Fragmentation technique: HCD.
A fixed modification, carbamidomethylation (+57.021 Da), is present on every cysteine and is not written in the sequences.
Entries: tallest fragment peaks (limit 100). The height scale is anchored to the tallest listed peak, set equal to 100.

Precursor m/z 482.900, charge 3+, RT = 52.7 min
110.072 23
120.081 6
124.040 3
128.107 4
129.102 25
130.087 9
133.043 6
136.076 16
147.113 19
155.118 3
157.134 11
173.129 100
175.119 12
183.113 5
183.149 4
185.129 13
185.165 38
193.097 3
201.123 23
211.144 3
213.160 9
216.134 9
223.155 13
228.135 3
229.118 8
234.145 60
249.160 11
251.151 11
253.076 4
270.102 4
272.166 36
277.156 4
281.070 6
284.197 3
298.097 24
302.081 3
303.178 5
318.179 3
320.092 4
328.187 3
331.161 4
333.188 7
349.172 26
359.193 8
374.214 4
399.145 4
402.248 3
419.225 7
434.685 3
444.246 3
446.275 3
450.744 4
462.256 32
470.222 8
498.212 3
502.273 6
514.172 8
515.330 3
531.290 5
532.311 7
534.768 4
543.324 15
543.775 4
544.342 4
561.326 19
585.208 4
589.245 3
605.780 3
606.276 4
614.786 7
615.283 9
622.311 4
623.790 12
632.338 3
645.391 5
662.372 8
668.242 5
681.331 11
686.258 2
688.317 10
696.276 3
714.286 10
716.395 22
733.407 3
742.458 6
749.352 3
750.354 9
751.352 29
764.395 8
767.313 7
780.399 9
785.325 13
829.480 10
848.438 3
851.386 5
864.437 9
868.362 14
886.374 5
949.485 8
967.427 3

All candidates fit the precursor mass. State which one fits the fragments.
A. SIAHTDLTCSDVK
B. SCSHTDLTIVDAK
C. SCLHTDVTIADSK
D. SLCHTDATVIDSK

Answer D: SLCHTDATVIDSK. Counting the matched b and y ions gives 3 for A, 2 for B, 9 for C and 16 for D.

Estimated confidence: 0.99
Peak assignments: y1 147.113, y2 234.145, y3 349.172, y4 462.256, y5 561.326, y6 662.372, y7 733.407, y8 848.438, y9 949.485, y10++ 543.775, y11++ 623.790, b2 201.123, b4 498.212, b6 714.286, b7 785.325, b8 886.374, y1-H2O 129.102, y1-NH3 130.087, y2-H2O 216.134, y3-H2O 331.161, y4-H2O 444.246, y10-H2O++ 534.768, y11-H2O++ 614.786, y11-NH3++ 615.283, b2-H2O 183.113, b6-H2O 696.276, b7-H2O 767.313, b8-H2O 868.362, b8-H2O++ 434.685, b9-H2O 967.427, a2 173.129, a4 470.222, int(VI-CO) 185.165, int(VI) 213.160, int(ID) 229.118, int(CH-CO) 270.102, int(CH) 298.097, int(VID) 328.187, int(CHT) 399.145, int(CHTD) 514.172, immonium H 110.072, immonium C(cam) 133.043